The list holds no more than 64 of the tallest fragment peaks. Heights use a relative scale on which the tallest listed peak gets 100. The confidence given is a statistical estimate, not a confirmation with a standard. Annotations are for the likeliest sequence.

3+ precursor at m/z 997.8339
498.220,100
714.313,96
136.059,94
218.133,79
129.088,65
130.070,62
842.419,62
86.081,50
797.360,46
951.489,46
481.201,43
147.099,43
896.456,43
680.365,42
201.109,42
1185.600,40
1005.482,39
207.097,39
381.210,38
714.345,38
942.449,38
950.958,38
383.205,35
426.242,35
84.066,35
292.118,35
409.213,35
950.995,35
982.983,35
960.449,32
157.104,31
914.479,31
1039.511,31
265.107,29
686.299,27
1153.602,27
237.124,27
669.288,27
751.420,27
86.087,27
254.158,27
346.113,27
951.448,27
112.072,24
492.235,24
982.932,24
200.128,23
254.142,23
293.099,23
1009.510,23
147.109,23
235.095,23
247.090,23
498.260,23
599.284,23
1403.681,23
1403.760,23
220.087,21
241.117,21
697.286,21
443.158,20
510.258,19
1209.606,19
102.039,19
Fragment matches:
- y3 +YAK, 381.210
- y4 +E, 510.258
- y6 +GI, 680.365
- y8 +YA, 914.479
- b2 +RP, 254.158
- b3 +E, 383.205
- b5 +DT, 599.284
- b6 +D, 714.313
- b16^2+, 982.932
- y8-H2O, 896.456
- y16-H2O^2+, 950.958
- y16-NH3^2+, 951.448
- b4-NH3, 481.201
- b6-NH3, 697.286
Proposed sequence: RPEDTDM(+15.99)VIFRENTEDIYAGIEYAK, 0.90
Modified residues: oxidation on M7 | Formula: C130H199N33O46S | Monoisotopic mass: 2990.3968 Da | Matched intensity: 22% | Bond coverage: 9 of 24 | Protein: Isocitrate dehydrogenase [NADP] (icd, P39126) | Protein positions: 134-158 | Taxon: Bacillus subtilis | Observed mass: 2990.480 Da | Order not shown by the fragments: R1-P2, D4-T5, M7-D16, Y18-A19, G20-I21, Y23-K25

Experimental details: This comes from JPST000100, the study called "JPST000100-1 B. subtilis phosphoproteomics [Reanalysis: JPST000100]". Sample species: Bacillus subtilis. Conditions of this sample: extract: phosphopeptide enrichment. Enzyme: trypsin. Instrument used: TripleTOF 5600.